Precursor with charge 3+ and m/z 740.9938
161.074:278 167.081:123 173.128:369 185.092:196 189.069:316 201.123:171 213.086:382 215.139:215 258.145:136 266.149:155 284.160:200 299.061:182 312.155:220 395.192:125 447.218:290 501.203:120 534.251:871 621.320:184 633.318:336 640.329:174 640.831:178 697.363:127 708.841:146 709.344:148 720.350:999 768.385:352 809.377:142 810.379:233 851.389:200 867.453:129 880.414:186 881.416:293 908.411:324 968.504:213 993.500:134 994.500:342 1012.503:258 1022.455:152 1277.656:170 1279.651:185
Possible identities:
  GMAGSFYGVGGTNNGMSVSGNEK (90%)
PTMs: none | Formula: C91H141N27O34S2 | Cleavages seen: 8 of 22 | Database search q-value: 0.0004 | From protein: Keratin 97 (LOC115578798, A0A671TRP5) | Residues: 47-69 | Precursor neutral mass: 2219.960 Da | Residues the ladder does not order: G1-M2, A3-N13, G20-K23
Fragment matches: 447.218 y4 | 534.251 y5 +S | 633.318 y6 +V | 720.350 y7 +S | 851.389 y8 +M | 908.411 y9 +G | 1022.455 y10 +N | 189.069 b2 +GM | 258.145 y2-H2O | 161.074 a2

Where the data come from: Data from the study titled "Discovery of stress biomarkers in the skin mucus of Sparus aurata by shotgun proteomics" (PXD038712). Organism: Sparus aurata. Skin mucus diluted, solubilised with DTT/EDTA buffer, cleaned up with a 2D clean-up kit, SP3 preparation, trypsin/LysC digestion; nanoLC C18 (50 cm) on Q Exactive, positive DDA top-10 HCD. Recorded for this sample: material: skin mucus; treatment: hypoxia. Proteins were digested with trypsin. The spectra were recorded on Q Exactive.